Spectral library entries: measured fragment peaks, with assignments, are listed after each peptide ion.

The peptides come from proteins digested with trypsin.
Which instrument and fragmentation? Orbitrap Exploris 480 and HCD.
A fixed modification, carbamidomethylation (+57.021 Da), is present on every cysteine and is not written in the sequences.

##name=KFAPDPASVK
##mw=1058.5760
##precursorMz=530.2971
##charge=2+
101.107 | 89 <a1>
102.055 | 38
103.500 | 14
110.071 | 51
120.081 | 56 <F immonium>
129.102 | 1000 <y1-H2O>
130.086 | 77 <y1-NH3>
136.076 | 40
147.113 | 159 <y1>
155.118 | 95
157.134 | 35
169.097 | 18 <internal AP>
175.119 | 65
183.113 | 13
183.149 | 15
185.093 | 16 <internal PD-CO>
185.128 | 23
186.124 | 19
200.139 | 20
213.087 | 32 <internal PD>
218.151 | 15
219.113 | 16 <internal FA>
226.119 | 22
228.134 | 24
231.149 | 74
238.118 | 18 <internal PAS-H2O>
246.181 | 37 <y2>
247.108 | 36
256.130 | 21 <internal PAS>
258.162 | 45 <b2-H2O>
259.143 | 51 <b2-NH3>
276.171 | 77 <b2>
284.125 | 18 <internal APD>
288.203 | 27
298.097 | 15
312.169 | 13
319.213 | 28 <a3>
327.206 | 16
329.198 | 53 <b3-H2O>
330.181 | 38 <b3-NH3>
333.214 | 46 <y3>
337.187 | 30
347.208 | 97 <b3>
355.199 | 25 <internal PASV>
357.194 | 33 <y7 2+>
381.176 | 33 <internal APDP>
386.656 | 13
416.257 | 13
417.247 | 32
452.212 | 16
468.206 | 18 <internal PDPAS>
473.278 | 21
483.295 | 23 <y5-H2O>
497.760 | 13
501.303 | 521 <y5>
513.275 | 14
518.231 | 17
521.298 | 39
521.783 | 83 <p-NH3 2+>
542.262 | 21 <b5-NH3>
546.286 | 25
549.266 | 30
559.288 | 138 <b5>
567.279 | 23 <internal PDPASV>
572.192 | 14
599.288 | 13
604.307 | 13
605.267 | 32
616.330 | 37 <y6>
617.326 | 12
620.305 | 20
633.256 | 16
638.318 | 24
646.377 | 13
661.315 | 24
695.369 | 16 <y7-H2O>
699.404 | 15
701.225 | 33
703.414 | 18
704.331 | 31
713.383 | 390 <y7>
718.354 | 15
719.356 | 17
727.402 | 24
766.409 | 19 <y8-H2O>
767.396 | 13 <y8-NH3>
774.419 | 15
775.367 | 34
784.420 | 434 <y8>
789.382 | 14
790.374 | 19
796.396 | 31 <b8-H2O>
800.293 | 17
814.411 | 51 <b8>
817.434 | 23
831.502 | 24
874.485 | 19
913.477 | 57 <b9>
931.487 | 371 <y9>
941.475 | 14
P(correct): 99%

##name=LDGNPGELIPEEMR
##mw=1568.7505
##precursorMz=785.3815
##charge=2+
101.071 | 56
110.071 | 66
120.081 | 43
129.102 | 108
147.112 | 67
155.082 | 43
171.113 | 57
175.119 | 113 <y1>
183.113 | 55
187.108 | 48
197.128 | 42
201.123 | 90 <a2>
212.103 | 68
215.139 | 40
226.155 | 53
227.103 | 57
229.118 | 208 <b2>
244.096 | 59
244.165 | 405
261.155 | 75
281.114 | 69
284.124 | 134 <internal PGE>
284.195 | 58
286.139 | 73 <b3>
287.098 | 61 <internal DGN>
298.139 | 90
306.159 | 65 <y2>
309.119 | 135
316.150 | 90
327.130 | 120
332.194 | 92
337.150 | 62
355.162 | 95
372.188 | 56 <a4>
396.152 | 69
397.208 | 153 <internal PGEL>
400.182 | 165 <b4>
412.177 | 42
413.178 | 64
414.164 | 55
435.201 | 42 <y3>
442.156 | 529
454.303 | 55
464.297 | 48
480.207 | 46 <b5-NH3>
492.290 | 58
510.296 | 86 <internal PGELI>
525.319 | 44
537.229 | 74 <b6-NH3>
541.271 | 92
542.264 | 100
555.240 | 68
558.288 | 435
559.291 | 1000
585.794 | 186 <y10 2+>
607.316 | 58
608.328 | 101
624.251 | 65
630.844 | 234
639.360 | 103
642.270 | 45
661.297 | 958 <y5>
666.273 | 97 <b7-NH3>
672.372 | 65
683.299 | 45 <b7>
687.864 | 98
708.355 | 41
744.408 | 87
765.374 | 102
767.435 | 39
768.424 | 89
774.381 | 245 <y6>
776.886 | 72
779.361 | 70 <b8-NH3>
796.378 | 67 <b8>
808.929 | 110
858.463 | 104
866.422 | 210
872.418 | 58
887.466 | 255 <y7>
892.444 | 52 <b9-NH3>
893.463 | 58
901.979 | 177
909.467 | 51 <b9>
931.522 | 100
956.552 | 39
965.491 | 231
1002.543 | 71
1016.513 | 104 <y8>
1064.559 | 173
1073.531 | 161 <y9>
1075.523 | 40
1078.592 | 122
1116.584 | 190
1170.582 | 658 <y10>
1215.655 | 80
1260.682 | 341
1295.657 | 60
1326.716 | 92
1374.727 | 64
P(correct): 99%

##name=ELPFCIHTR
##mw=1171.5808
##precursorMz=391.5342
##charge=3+
102.055 | 47 <a1>
104.053 | 43
110.071 | 55 <H immonium>
112.087 | 30 <R-NH3 immonium>
120.081 | 221 <F immonium>
123.117 | 74
129.066 | 39
129.102 | 226
130.087 | 50
136.075 | 237
147.113 | 109
149.024 | 80
155.119 | 28
157.133 | 833
157.150 | 38
158.093 | 35 <y1-NH3>
169.133 | 49
175.119 | 266 <y1>
183.112 | 136
184.134 | 43
185.129 | 107
197.128 | 167
199.180 | 225
200.140 | 48
201.123 | 37
202.107 | 37
211.108 | 84
215.139 | 251 <a2>
216.123 | 52
217.134 | 141
226.119 | 45
227.175 | 39
228.135 | 177
233.132 | 303
243.134 | 38 <b2>
244.130 | 42
245.130 | 46
250.119 | 101
261.125 | 164
261.154 | 28
276.167 | 46 <y2>
278.115 | 50
284.683 | 341
291.194 | 58
294.184 | 28
304.821 | 36
310.826 | 398 <y7 3+>
315.688 | 128
328.223 | 75
343.674 | 51 <y5 2+>
359.240 | 150
367.263 | 28
373.202 | 64
374.212 | 32
383.885 | 65
413.226 | 65 <y3>
416.222 | 61
417.209 | 131 <y6 2+>
421.900 | 104
428.735 | 52
437.249 | 171
453.918 | 73
454.584 | 38
459.594 | 107
459.927 | 136
465.731 | 135 <y7 2+>
474.265 | 56
485.281 | 120
493.791 | 359
497.624 | 42
526.309 | 105 <y4>
528.328 | 45
540.319 | 64
555.237 | 40
563.292 | 33
566.811 | 55
575.322 | 715
576.837 | 37
580.817 | 48
581.312 | 28
587.360 | 40
615.320 | 48
623.333 | 28
623.831 | 349
630.369 | 48
632.343 | 1000
635.333 | 30
637.830 | 236
680.376 | 49
684.347 | 31
686.338 | 230 <y5>
688.887 | 169
689.385 | 172
694.385 | 29
728.373 | 41
791.407 | 32
833.415 | 149 <y6>
856.461 | 54
905.454 | 40
1089.579 | 34
P(correct): 99%

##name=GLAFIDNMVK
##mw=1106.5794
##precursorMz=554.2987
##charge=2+
101.071 | 113
102.055 | 71
104.053 | 53 <M immonium>
110.071 | 74
120.081 | 649 <F immonium>
129.066 | 68
129.102 | 336 <y1-H2O>
130.086 | 121 <y1-NH3>
136.076 | 338
143.118 | 1000 <a2>
147.113 | 307 <y1>
169.096 | 42
169.133 | 57
171.113 | 758 <b2>
173.128 | 123
175.119 | 77
183.113 | 48
183.149 | 78
185.165 | 118
186.088 | 43
187.109 | 50
187.144 | 257
191.118 | 261 <internal AF-CO>
197.129 | 114
199.180 | 231
201.123 | 140 <internal ID-CO>
211.144 | 54
213.160 | 74
215.139 | 61
219.112 | 111 <internal AF>
226.118 | 36
227.175 | 164
228.134 | 47
229.117 | 54 <internal ID>
233.165 | 184 <internal FI-CO>
235.144 | 67
237.123 | 97
242.150 | 353 <b3>
246.181 | 89 <y2>
247.107 | 38
260.196 | 66
261.159 | 137 <internal FI>
263.140 | 38
294.181 | 52
321.157 | 41
326.249 | 44
332.196 | 58 <internal LAF>
341.219 | 56
342.212 | 44
343.160 | 50 <internal IDN>
361.117 | 50 <internal DNM>
361.225 | 40 <a4>
376.723 | 82
389.217 | 42 <b4>
433.724 | 38 <y7 2+>
448.233 | 79
460.184 | 37 <internal DNMV>
491.266 | 94 <y4>
504.287 | 47
544.797 | 117
545.293 | 142 <p-H2O 2+>
558.288 | 136
601.339 | 71
606.291 | 327 <y5>
619.307 | 71
630.394 | 39
655.390 | 38
657.883 | 74
663.346 | 102
671.372 | 79
685.320 | 49
692.303 | 38
719.375 | 582 <y6>
722.899 | 49
732.390 | 92
752.449 | 39
777.387 | 47
778.478 | 38
784.459 | 83
796.438 | 99
807.456 | 36
808.471 | 36
815.476 | 69
843.426 | 71
844.531 | 50
845.486 | 93
848.424 | 144
849.415 | 47 <y7-NH3>
866.444 | 473 <y7>
879.466 | 38
880.457 | 81
883.526 | 95
895.453 | 40
907.510 | 48
908.507 | 53
937.480 | 477 <y8>
993.540 | 37
994.544 | 102
995.530 | 57
1088.598 | 54
P(correct): 99%

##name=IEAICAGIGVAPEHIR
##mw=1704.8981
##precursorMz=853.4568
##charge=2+
101.071 | 38
101.107 | 61
110.071 | 71 <H immonium>
116.059 | 41
120.081 | 49
129.102 | 525
133.043 | 34 <C(cam) immonium>
147.113 | 43
157.134 | 30
175.119 | 78 <y1>
195.111 | 33
213.123 | 58
215.138 | 42 <a2>
226.154 | 36
231.149 | 51
232.139 | 28
243.134 | 177 <b2>
244.165 | 300
258.161 | 29
259.093 | 35
259.142 | 27
276.171 | 95
277.118 | 45
288.202 | 27 <y2>
289.097 | 33 <internal CAG>
314.171 | 364 <b3>
345.159 | 42 <internal AIC>
346.185 | 38
359.197 | 27
387.202 | 70
388.136 | 38
399.260 | 78 <a4>
402.180 | 37 <internal ICAG>
405.214 | 82
406.161 | 35
425.265 | 40 <y3>
427.257 | 55 <b4>
454.230 | 27
474.201 | 45 <internal EAIC>
477.224 | 76
516.246 | 63
522.759 | 32
534.255 | 72
535.192 | 35
545.235 | 51
555.314 | 35
590.308 | 100
602.260 | 44
635.303 | 63
640.332 | 47 <y12 2+>
645.285 | 65
646.279 | 34
651.358 | 230 <y5>
658.318 | 29 <b6>
663.299 | 225
687.344 | 29
696.877 | 32 <y13 2+>
697.369 | 33
715.344 | 87 <b7>
719.351 | 79
722.394 | 239 <y6>
732.394 | 51 <y14 2+>
815.445 | 57
821.464 | 79 <y7>
828.425 | 39 <b8>
832.435 | 191
835.404 | 29
836.389 | 66
844.444 | 33 <p-H2O 2+>
844.908 | 140
845.399 | 207
847.788 | 44
855.377 | 35
875.374 | 55
878.484 | 500 <y8>
947.463 | 51
984.515 | 53 <b10>
988.488 | 33
991.564 | 91 <y9>
993.541 | 29
1002.036 | 32
1044.515 | 1000
1046.502 | 37
1048.590 | 312 <y10>
1100.592 | 39
1109.609 | 30
1117.505 | 46
1119.629 | 212 <y11>
1155.544 | 31
1157.610 | 55
1158.105 | 100
1173.559 | 245
1230.592 | 32
1279.658 | 327 <y12>
1302.600 | 208
1392.743 | 38 <y13>
1413.630 | 43
1431.644 | 321
1463.778 | 43 <y14>
1578.713 | 229
P(correct): 99%